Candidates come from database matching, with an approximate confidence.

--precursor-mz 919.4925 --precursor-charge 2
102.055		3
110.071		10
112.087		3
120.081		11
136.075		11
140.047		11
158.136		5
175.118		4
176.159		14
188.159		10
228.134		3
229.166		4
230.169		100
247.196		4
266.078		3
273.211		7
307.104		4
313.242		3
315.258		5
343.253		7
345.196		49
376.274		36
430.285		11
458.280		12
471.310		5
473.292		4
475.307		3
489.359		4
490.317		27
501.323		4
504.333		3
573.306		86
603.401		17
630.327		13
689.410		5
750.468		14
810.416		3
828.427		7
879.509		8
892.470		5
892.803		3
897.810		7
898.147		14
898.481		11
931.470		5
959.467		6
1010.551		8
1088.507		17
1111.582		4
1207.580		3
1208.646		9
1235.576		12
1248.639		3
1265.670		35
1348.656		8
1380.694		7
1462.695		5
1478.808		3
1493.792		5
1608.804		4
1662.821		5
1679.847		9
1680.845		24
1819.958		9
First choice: (+229.16)-DIDGPTMEFINK(+229.16) [0.99]
Mods: a TMT 6/10/11-plex tag on the N-terminus and a TMT 6/10/11-plex tag on K12 | Formula: C76[13C]8H134N16[15N]2O25S | Calculated monoisotopic mass: 1836.9697 Da | Share of listed intensity explained: 70% | Source protein: FAD dependent oxidoreductase domain-containing protein (NEMVEDRAFT_v1g242490, A7S302) | Species: Nematostella vectensis | Measured neutral mass: 1836.970 Da
Labelled peaks: intact tag 230.169, b3 573.306, b1 345.196, y1 376.274, y9 1265.670, y2 490.317, y3 603.401, b8 1088.507, y4 750.468, b4 630.327, b2 458.280, b9 1235.576, immonium F 120.081, a2 430.285, y8 1208.646, y5 879.509, b10 1348.656, y6 1010.551, b6 828.427, y10 1380.694, b7 959.467, y11 1493.792, b11 1462.695, a7 931.470, y2-NH3 473.292, a9 1207.580, int(IN) 228.134, y9-NH3 1248.639, b6-H2O 810.416, immonium E 102.055

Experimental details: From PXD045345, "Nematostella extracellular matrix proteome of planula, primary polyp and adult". Material from Nematostella vectensis was analysed. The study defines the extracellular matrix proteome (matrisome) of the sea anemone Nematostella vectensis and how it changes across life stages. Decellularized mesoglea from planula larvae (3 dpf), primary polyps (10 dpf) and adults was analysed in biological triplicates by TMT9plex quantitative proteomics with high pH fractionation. The digestion used trypsin. Measured on Q Exactive.